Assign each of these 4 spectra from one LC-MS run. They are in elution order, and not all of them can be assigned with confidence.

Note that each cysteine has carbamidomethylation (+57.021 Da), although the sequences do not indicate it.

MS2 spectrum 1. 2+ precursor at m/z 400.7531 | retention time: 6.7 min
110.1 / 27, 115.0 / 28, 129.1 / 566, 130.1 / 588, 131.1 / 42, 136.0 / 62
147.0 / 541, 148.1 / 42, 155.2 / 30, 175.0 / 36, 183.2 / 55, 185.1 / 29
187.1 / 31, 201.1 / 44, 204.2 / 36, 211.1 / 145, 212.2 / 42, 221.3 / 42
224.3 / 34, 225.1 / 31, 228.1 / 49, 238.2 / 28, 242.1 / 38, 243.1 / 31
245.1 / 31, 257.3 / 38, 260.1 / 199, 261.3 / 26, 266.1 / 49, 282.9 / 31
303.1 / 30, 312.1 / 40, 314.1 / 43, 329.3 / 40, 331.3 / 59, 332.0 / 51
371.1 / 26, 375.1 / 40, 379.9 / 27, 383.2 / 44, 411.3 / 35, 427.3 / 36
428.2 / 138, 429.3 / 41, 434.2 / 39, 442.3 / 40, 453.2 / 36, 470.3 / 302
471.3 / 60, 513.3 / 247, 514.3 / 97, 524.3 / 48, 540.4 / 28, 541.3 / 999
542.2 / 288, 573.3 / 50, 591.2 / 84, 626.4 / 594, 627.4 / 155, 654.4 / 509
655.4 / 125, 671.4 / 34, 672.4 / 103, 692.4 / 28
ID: QKGNLIK
Probability: 80%
Other contenders: ARLEALK (confidence 5%); something else (confidence 15%)
Explained peaks for the first candidate:
m/z 129.1: y1-H2O
m/z 147.0: y1
m/z 242.1: y2-H2O
m/z 260.1: y2
m/z 314.1: b3
m/z 428.2: b4
m/z 429.3: b4 isotope
m/z 470.3: y4-NH3
m/z 471.3: y4-NH3 isotope
m/z 513.3: a5
m/z 524.3: b5-NH3
m/z 541.3: b5
m/z 542.2: b5 isotope
m/z 654.4: b6
m/z 672.4: y6

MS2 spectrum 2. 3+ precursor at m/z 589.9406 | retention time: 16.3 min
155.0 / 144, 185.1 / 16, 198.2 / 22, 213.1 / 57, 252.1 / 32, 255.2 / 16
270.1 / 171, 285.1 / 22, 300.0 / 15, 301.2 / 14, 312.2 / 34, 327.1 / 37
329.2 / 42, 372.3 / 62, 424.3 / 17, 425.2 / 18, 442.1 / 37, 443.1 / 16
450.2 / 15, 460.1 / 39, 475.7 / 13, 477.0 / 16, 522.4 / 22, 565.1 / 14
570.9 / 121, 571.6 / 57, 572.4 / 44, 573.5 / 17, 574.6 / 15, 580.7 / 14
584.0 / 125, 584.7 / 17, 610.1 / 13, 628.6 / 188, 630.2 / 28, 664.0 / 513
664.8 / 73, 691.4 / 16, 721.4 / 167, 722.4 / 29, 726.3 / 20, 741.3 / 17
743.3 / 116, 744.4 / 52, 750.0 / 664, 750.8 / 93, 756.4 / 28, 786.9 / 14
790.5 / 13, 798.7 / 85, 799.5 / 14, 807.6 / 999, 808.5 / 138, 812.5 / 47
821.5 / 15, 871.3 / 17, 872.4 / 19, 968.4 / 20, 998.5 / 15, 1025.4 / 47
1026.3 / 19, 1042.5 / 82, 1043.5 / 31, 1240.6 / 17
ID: unknown

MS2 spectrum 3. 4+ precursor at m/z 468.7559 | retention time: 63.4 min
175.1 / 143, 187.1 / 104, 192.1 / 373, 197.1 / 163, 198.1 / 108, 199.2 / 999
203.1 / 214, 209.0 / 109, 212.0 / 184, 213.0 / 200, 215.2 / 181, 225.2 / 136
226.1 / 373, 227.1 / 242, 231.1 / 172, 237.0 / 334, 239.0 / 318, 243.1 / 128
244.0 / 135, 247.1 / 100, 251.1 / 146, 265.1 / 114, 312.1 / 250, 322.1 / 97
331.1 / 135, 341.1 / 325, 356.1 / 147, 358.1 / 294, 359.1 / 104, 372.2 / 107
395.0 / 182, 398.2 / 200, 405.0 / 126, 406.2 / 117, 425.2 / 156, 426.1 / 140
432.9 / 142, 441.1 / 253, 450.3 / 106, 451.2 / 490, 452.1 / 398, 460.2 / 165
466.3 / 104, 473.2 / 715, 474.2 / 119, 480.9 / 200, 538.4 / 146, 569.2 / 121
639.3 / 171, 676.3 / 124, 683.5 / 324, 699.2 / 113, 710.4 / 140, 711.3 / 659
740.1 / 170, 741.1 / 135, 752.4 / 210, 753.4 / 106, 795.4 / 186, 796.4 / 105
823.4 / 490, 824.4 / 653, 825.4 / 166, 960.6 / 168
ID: YTELEYIHALTLLHR
Probability: 99%
Mods: none
Matched intensity: 21%
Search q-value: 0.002
Source protein: Exocyst complex component 4 (EXOC4, Q96A65)
Explained peaks:
m/z 175.1: y1
m/z 237.0: a2
m/z 265.1: b2
m/z 312.1: y2
m/z 425.2: y3
m/z 480.9: y8^2
m/z 538.4: y4
m/z 639.3: y5
m/z 683.5: y11^2
m/z 740.1: y12^2
m/z 752.4: y6
m/z 753.4: y6 isotope
m/z 823.4: y7
m/z 960.6: y8

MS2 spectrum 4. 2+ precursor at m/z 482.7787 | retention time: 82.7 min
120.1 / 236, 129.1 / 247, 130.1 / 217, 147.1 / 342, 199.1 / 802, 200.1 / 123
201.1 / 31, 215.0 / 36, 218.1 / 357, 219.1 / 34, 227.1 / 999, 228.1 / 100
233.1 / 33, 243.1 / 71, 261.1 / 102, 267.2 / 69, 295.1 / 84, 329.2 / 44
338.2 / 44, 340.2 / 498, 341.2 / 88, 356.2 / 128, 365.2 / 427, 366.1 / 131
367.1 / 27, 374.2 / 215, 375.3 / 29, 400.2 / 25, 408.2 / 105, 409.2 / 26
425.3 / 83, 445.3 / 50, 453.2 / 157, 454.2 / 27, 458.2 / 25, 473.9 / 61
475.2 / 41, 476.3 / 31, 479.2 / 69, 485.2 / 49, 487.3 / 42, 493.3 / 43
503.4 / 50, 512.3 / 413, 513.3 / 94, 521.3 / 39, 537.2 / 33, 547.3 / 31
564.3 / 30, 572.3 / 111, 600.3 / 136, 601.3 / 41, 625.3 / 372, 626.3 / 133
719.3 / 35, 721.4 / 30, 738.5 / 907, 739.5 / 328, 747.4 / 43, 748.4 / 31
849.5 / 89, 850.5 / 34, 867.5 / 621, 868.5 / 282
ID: unknown

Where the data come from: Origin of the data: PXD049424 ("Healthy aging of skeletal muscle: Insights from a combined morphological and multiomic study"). Species: Homo sapiens. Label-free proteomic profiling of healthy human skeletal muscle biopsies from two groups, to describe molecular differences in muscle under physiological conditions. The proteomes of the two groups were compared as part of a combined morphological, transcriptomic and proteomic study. Cryosections lysed in SDS buffer with sonication, reduced (TCEP), alkylated (IAA), S-Trap trypsin digestion; nano-LC C18 120 min gradient, DIA acquisition on Orbitrap with iRT standards; MaxQuant library-based LFQ. Conditions of this sample: material: skeletal muscle biopsy; clinical group: healthy (no neuromuscular disorder); extract: whole tissue protein lysate, tryptic digest. Cleavage enzyme: trypsin. Fragment spectra were generated by HCD and measured on Orbitrap Fusion Lumos. Fragment masses are of low resolution, good to about 0.5 m/z.